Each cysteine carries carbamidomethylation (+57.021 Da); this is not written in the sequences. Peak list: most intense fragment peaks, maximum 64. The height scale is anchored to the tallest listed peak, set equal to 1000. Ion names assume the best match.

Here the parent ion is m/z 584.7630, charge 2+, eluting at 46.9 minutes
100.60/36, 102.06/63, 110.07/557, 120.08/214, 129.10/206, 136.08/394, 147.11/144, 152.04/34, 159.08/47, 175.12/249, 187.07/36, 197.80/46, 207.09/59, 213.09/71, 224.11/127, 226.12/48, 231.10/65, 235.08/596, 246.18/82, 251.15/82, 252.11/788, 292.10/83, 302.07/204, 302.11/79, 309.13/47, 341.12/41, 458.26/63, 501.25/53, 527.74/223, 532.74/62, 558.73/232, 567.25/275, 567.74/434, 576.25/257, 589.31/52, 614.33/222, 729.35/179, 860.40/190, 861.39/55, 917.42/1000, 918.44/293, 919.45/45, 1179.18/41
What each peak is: 175.12 -> y1 | 501.25 -> y3 | 614.33 -> y4 | 729.35 -> y5 | 860.40 -> y6 | 917.42 -> y7 | 527.74 -> y8²⁺ | 252.11 -> b2 | 309.13 -> b3 | 235.08 -> b2-NH3 | 292.10 -> b3-NH3 | 224.11 -> a2 | 576.25 -> precursor-NH3²⁺ | 110.07 -> Imm-H | 136.08 -> Imm-Y
Likeliest peptide: NHGMDIYYR, probability 99%
PTMs: none
Chemical formula: C51H73N15O15S
Theoretical neutral mass: 1167.5131 Da
Backbone bonds with an ion: 7 of 8
Stretches of unproven order: none

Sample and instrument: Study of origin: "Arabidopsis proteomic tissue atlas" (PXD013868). The sample analysed here came from Arabidopsis thaliana. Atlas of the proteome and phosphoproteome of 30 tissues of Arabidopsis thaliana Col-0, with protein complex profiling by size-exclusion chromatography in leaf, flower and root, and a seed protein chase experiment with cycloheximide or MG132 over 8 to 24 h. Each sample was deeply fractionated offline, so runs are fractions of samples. Recorded for this sample: strain: Columbia-0; genotype: wild type. Peptides were generated by digestion with trypsin. Instrument and fragmentation method: Q Exactive HF, HCD.